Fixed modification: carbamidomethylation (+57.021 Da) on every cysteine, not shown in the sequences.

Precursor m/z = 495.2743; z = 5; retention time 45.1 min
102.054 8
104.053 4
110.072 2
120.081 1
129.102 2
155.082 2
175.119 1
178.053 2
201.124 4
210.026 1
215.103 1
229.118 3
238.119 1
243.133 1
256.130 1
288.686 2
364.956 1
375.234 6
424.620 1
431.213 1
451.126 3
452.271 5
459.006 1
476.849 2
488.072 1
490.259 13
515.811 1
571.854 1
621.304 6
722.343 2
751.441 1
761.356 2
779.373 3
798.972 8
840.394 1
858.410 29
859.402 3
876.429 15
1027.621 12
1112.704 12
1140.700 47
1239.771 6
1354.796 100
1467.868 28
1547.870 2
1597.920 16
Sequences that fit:
  GRKYVPRAVLVDLEPGTMDSIR (99%)
Mods: none; Chemical formula: C108H182N32O32S; Monoisotopic mass: 2471.3319 Da; Precursor error: +1.3 ppm; Share of listed intensity explained: 89%; Source protein: Tubulin beta-1 chain (TUBB1, Q9H4B7); Protein's organism: Homo sapiens; Neutral mass: 2471.335 Da
Annotation:
102.054 8 imm(E)
104.053 4 imm(M)
110.072 2 n/a
120.081 1 n/a
129.102 2 n/a
155.082 2 internal-PG
175.119 1 y1
178.053 2 n/a
201.124 4 internal-SI
210.026 1 n/a
215.103 1 internal-VD
229.118 3 internal-DL
238.119 1 internal-PGT-H2O
243.133 1 internal-LE
256.130 1 internal-PGT
288.686 2 n/a
364.956 1 n/a
375.234 6 y3
424.620 1 n/a
431.213 1 n/a
451.126 3 n/a
452.271 5 b12+++
459.006 1 n/a
476.849 2 n/a
488.072 1 n/a
490.259 13 y4
515.811 1 n/a
571.854 1 n/a
621.304 6 y5
722.343 2 y6
751.441 1 n/a
761.356 2 y7-H2O
779.373 3 y7
798.972 8 b14++
840.394 1 n/a
858.410 29 y8-H2O
859.402 3 y8-NH3
876.429 15 y8
1027.621 12 b9
1112.704 12 a10
1140.700 47 b10
1239.771 6 b11
1354.796 100 b12
1467.868 28 b13
1547.870 2 n/a
1597.920 16 n/a

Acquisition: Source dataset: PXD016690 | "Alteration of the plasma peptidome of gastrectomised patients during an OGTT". Sample: Homo sapiens. Sample conditions: material: blood plasma; extract: acetonitrile precipitation and HLB solid-phase extraction (peptides). Measurement was carried out with no protease digestion. The data come from Q Exactive.